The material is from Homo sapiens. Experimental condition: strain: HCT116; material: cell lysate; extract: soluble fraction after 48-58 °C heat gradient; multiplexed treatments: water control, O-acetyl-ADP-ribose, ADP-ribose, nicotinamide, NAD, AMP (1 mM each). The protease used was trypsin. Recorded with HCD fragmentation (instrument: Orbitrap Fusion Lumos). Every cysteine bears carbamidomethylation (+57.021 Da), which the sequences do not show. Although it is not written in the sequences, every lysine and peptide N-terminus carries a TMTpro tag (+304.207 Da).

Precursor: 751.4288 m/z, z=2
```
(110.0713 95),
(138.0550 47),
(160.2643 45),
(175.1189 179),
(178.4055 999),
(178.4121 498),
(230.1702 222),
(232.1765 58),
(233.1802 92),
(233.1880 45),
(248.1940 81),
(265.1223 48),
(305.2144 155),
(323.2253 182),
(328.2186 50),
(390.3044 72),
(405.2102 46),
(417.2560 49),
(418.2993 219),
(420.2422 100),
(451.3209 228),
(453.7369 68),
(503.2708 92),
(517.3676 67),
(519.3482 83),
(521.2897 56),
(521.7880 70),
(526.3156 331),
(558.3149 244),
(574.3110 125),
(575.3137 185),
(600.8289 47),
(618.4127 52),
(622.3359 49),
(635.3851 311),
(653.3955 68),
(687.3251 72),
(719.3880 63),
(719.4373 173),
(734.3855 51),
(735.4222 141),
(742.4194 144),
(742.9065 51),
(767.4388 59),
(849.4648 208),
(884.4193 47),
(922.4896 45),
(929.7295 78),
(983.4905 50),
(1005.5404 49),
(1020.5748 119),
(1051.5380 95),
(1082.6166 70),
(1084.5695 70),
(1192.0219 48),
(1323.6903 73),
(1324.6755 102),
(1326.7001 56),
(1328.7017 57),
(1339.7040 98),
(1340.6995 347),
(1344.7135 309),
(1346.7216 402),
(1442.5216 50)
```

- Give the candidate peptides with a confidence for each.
  DTTLNW(+15.99)K
Reliability: probable, 90%
Close rivals: nothing close

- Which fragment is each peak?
  intact tag (305.21); b1 (420.24); y1 (451.32); b2 (521.29); b3 (622.34); y2-H2O (635.39); y2 (653.40); b4 (735.42); prec-H2O++ (742.42); y3 (767.44); b5 (849.46); b6 (1051.54); y6 (1082.62)

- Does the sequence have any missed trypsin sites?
  No.

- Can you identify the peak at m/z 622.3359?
  m/z 622.3359, ion b3, the first 3 residues (DTT), charge 1+.

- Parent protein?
  Thymidylate kinase (DTYMK, P23919), residues 170 to 176.